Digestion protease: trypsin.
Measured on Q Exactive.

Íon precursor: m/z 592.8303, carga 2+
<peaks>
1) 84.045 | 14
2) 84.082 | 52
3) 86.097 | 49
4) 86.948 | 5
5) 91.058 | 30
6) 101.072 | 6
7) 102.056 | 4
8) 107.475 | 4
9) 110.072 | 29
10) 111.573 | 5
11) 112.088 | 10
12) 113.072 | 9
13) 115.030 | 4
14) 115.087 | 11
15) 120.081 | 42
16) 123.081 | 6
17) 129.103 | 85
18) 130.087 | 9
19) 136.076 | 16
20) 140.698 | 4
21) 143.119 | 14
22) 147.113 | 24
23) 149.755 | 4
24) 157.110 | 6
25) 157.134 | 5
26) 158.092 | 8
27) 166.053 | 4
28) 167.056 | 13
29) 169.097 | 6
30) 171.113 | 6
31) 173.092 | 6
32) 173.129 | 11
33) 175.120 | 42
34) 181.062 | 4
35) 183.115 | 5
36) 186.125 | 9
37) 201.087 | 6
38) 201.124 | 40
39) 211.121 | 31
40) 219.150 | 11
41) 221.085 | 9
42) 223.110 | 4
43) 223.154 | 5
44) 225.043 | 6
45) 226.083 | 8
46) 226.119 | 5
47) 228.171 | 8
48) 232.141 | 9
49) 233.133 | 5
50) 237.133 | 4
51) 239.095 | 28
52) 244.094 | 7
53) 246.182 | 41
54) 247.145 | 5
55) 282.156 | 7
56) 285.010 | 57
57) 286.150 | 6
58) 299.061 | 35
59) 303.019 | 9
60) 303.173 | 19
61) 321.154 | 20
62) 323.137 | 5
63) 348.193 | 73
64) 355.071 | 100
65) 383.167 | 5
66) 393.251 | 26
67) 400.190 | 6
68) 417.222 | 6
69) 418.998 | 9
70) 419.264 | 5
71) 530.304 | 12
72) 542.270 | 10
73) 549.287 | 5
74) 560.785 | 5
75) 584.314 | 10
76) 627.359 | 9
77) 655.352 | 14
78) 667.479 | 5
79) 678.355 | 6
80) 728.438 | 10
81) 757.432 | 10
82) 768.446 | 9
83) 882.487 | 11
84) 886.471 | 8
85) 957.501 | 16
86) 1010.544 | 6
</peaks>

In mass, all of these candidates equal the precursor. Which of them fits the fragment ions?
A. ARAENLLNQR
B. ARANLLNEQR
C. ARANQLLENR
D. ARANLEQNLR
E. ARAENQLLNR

A, which is ARAENLLNQR.

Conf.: 99%
Annotated peaks: 86.097 imm L/I, 175.120 y1, 211.121 b2-NH3, 303.173 y2, 957.501 y8, 84.045 imm E-H2O, 655.352 b6, 530.304 y4, 882.487 b8, 542.270 b5, 757.432 y6, 112.088 imm R-NH3, 584.314 parent-NH3 2+, 768.446 b7, 627.359 a6, 158.092 y1-NH3, 886.471 y7, 282.156 b3-NH3, 400.190 y3-NH3, 101.072 imm Q, 286.150 y2-NH3, 157.110 y1-H2O, 1010.544 b9, 417.222 y3, 102.056 imm E